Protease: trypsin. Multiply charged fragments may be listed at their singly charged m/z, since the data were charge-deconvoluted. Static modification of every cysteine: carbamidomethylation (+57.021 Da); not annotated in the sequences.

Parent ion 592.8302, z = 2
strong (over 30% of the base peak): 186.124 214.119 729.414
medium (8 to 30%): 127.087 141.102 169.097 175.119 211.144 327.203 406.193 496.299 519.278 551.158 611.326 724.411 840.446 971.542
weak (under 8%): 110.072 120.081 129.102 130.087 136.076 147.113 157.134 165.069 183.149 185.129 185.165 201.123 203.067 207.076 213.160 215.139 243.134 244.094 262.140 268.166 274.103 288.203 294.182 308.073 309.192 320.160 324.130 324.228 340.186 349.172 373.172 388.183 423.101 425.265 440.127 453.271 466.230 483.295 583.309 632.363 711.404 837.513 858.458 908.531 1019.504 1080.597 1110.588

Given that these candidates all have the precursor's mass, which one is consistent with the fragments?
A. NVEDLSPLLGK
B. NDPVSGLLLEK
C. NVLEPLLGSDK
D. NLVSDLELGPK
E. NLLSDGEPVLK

Option C.

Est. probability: 99%
Fragment assignments:
m/z 129.102: y1-H2O
m/z 130.087: y1-NH3
m/z 147.113: y1
m/z 183.149: int PL-CO
m/z 185.165: int VL-CO
m/z 186.124: a2
m/z 203.067: int SD
m/z 211.144: int PL
m/z 213.160: int VL
m/z 214.119: b2
m/z 215.139: int LE-CO
m/z 243.134: int LE
m/z 262.140: y2
m/z 309.192: b3-H2O
m/z 324.228: int PLL
m/z 327.203: b3
m/z 340.186: int LEP
m/z 349.172: y3
m/z 373.172: int LGSD
m/z 388.183: y4-H2O
m/z 406.193: y4
m/z 453.271: int LEPL
m/z 519.278: y5
m/z 583.309: int PLLGSD
m/z 632.363: y6
m/z 711.404: y7-H2O
m/z 729.414: y7
m/z 840.446: y8-H2O
m/z 858.458: y8
m/z 971.542: y9